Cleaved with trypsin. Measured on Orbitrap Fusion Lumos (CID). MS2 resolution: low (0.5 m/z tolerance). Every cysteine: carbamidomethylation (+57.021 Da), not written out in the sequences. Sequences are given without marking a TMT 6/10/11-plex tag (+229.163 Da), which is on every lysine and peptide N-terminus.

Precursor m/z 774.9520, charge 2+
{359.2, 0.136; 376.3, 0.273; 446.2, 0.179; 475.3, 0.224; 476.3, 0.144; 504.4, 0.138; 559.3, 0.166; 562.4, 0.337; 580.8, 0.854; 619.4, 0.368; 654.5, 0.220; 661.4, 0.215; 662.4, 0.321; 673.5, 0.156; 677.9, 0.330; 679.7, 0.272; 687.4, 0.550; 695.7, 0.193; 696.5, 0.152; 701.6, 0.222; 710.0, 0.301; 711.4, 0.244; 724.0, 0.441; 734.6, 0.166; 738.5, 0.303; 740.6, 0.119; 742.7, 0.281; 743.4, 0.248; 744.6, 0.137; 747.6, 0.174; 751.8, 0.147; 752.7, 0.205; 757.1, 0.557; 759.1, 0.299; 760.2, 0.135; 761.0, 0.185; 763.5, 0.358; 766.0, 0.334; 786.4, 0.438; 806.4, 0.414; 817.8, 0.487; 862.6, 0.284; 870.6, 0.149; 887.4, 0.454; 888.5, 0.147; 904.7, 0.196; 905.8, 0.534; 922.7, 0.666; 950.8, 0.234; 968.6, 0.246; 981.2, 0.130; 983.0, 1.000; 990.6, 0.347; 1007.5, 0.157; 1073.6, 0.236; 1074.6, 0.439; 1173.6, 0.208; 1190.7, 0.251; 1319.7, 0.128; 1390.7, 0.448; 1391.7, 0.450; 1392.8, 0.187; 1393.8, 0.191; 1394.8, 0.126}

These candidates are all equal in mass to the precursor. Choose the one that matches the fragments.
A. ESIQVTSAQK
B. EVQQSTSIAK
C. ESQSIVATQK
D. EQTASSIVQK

It is A, ESIQVTSAQK.

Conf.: secure, 99%
Peaks accounted for:
359.2 b1
376.3 y1
446.2 b2
504.4 y2
559.3 b3
662.4 y4
687.4 b4
763.5 y5
766.0 precursor-H2O²⁺
786.4 b5
862.6 y6
887.4 b6
888.5 b6 13C
990.6 y7
1173.6 b9
1190.7 y9